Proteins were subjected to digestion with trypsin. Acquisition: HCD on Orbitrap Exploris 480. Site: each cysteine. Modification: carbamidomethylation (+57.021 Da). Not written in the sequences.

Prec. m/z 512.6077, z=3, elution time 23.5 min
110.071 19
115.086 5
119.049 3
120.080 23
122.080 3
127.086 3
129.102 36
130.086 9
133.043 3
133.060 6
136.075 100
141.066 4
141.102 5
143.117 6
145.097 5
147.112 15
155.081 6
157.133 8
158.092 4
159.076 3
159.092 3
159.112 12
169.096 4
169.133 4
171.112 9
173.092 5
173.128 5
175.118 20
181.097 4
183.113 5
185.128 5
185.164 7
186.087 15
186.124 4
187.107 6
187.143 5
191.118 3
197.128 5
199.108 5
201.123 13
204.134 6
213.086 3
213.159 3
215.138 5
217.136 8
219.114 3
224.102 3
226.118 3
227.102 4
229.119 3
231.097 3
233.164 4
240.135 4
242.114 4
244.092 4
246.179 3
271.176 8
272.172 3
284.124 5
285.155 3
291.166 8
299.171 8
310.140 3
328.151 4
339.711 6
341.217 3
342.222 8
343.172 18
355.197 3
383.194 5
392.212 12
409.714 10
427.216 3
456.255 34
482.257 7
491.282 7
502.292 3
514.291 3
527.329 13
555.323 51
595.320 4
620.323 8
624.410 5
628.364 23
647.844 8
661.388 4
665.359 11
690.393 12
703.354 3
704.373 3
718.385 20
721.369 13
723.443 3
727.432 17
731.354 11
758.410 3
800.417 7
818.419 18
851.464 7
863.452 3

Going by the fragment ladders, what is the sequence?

The neutral mass is 1534.801 Da for the 3+ precursor at m/z 512.6077.

y ions, from the C-terminus, starting at water plus a proton (19.018):
y1 147.112: +128.094 = K
y2 204.134: +57.022 = G
y3 291.166: +87.032 = S
y4 392.212: +101.046 = T
y5 491.282: +99.070 = V
y6 620.323: +129.041 = E
y7 721.369: +101.046 = T
y8 818.419: +97.050 = P
From the last y ion up to MH+: 717.39 = a gap, not read here

b ions, from the N-terminus, starting at a proton (1.007):
b ion 343.172: +342.165 = a gap that fits R + W (order open)
b ion 456.255: +113.083 = L/I
b ion 555.323: +99.068 = V
b ion 718.385: +163.062 = Y

These singly charged ions give only part of the sequence: [gap 342.165]LVYPTEVTSGK. Each L may be isoleucine.

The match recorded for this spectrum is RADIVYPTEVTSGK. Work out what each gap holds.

342.165 Da is RAD, whose residues add up to 342.165.
Total: 1534.799 Da calculated, 1534.801 Da from the precursor.

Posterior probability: 99%
Labelled peaks: 129.102 is y1-H2O; 130.086 is y1-NH3; 136.075 is imm. Y; 147.112 is y1; 186.124 is y2-H2O; 187.107 is y2-NH3; 204.134 is y2; 291.166 is y3; 310.140 is internal PTE-H2O; 328.151 is internal PTE; 343.172 is b3; 392.212 is y4; 409.714 is y8++; 427.216 is internal PTEV; 456.255 is b4; 491.282 is y5; 527.329 is a5; 555.323 is b5; 620.323 is y6; 690.393 is a6; 703.354 is y7-H2O; 718.385 is b6; 721.369 is y7; 800.417 is y8-H2O; 818.419 is y8